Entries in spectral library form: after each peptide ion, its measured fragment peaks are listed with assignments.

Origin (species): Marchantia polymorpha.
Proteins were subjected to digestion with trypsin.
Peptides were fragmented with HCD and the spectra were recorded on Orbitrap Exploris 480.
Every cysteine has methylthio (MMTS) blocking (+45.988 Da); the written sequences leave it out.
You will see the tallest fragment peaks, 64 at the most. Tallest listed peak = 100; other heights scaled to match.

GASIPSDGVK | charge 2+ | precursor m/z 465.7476
* 120.081: 2
* 129.066: 14 [b2]
* 129.102: 10 [y1-H2O]
* 130.086: 4 [y1-NH3]
* 132.076: 2
* 143.081: 2
* 147.113: 10 [y1]
* 155.118: 9
* 157.097: 2 [int(GV)]
* 157.133: 4
* 158.092: 1
* 159.076: 2 [int(AS)]
* 171.076: 6
* 171.149: 4
* 173.128: 20 [int(SI-CO)]
* 175.119: 6
* 185.092: 3 [int(PS)]
* 185.164: 1
* 187.107: 2
* 188.102: 2 [a3]
* 197.068: 2
* 198.087: 16 [b3-H2O]
* 200.102: 2
* 201.123: 4 [int(SI)]
* 215.102: 2
* 216.098: 21 [b3]
* 240.134: 2
* 243.108: 2
* 246.180: 2 [y2]
* 253.093: 1
* 272.123: 1 [int(DGV)]
* 283.176: 17
* 300.118: 6 [int(PSD)]
* 301.186: 5
* 301.660: 14 [y6(2+)]
* 303.202: 12 [y3]
* 311.171: 4 [b4-H2O]
* 331.195: 4
* 357.140: 13 [int(PSDG)]
* 357.181: 2
* 359.156: 1 [int(SDGV)]
* 366.176: 3
* 418.229: 6 [y4]
* 428.213: 16
* 438.197: 3
* 456.207: 13 [int(PSDGV)]
* 474.219: 2
* 474.267: 3
* 487.251: 2 [y5-H2O]
* 505.261: 7 [y5]
* 515.285: 3
* 575.313: 2
* 584.304: 6 [y6-H2O]
* 602.313: 100 [y6]
* 633.250: 1
* 688.403: 3
* 707.285: 3
* 714.345: 1
* 715.400: 6 [y7]
* 731.360: 4
* 732.375: 2
* 746.406: 2
* 802.429: 8 [y8]
* 830.429: 3
Reliability: high, 99%

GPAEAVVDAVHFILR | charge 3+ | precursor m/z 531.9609
* 120.081: 7 [immonium F]
* 123.211: 4
* 127.086: 78 [a2]
* 127.092: 4
* 129.757: 4
* 131.070: 7
* 133.061: 4
* 133.086: 100
* 137.059: 6
* 141.102: 7 [int(PA-CO)]
* 143.118: 20 [int(AV-CO)]
* 151.097: 9
* 155.070: 10
* 155.081: 69 [b2]
* 157.085: 4
* 169.097: 13 [int(PA)]
* 171.113: 18 [int(AV)]
* 171.149: 6
* 173.082: 4
* 173.092: 12 [int(AE-CO)]
* 175.096: 5
* 175.119: 12 [y1]
* 177.112: 25
* 195.123: 11
* 198.123: 4 [a3]
* 199.096: 4
* 201.087: 31 [int(AE)]
* 221.139: 6
* 226.118: 28 [b3]
* 239.149: 11
* 243.123: 11
* 272.124: 25 [int(AEA)]
* 283.175: 6
* 286.139: 6 [int(VDA)]
* 287.149: 8
* 288.202: 7 [y2]
* 292.129: 8
* 298.141: 5 [int(PAE)]
* 300.155: 9 [int(EAV)]
* 327.166: 6 [a4]
* 343.212: 24 [y5(2+)]
* 355.160: 6 [b4]
* 371.191: 6 [int(AEAV)]
* 371.228: 5
* 385.207: 6 [int(AVVD)]
* 392.744: 8 [y6(2+)]
* 401.287: 9 [y3]
* 428.765: 4
* 456.245: 7
* 486.279: 4
* 535.311: 24 [y9(2+)]
* 548.354: 30 [y4]
* 584.845: 10 [y10(2+)]
* 620.365: 10 [y11(2+)]
* 675.877: 9 [y12-H2O(2+)]
* 685.413: 46 [y5]
* 784.482: 20 [y6]
* 855.517: 33 [y7]
* 970.544: 54 [y8]
* 1069.612: 46 [y9]
* 1122.622: 4
* 1168.680: 7 [y10]
* 1239.726: 4 [y11]
* 1438.535: 4
Reliability: high, 99%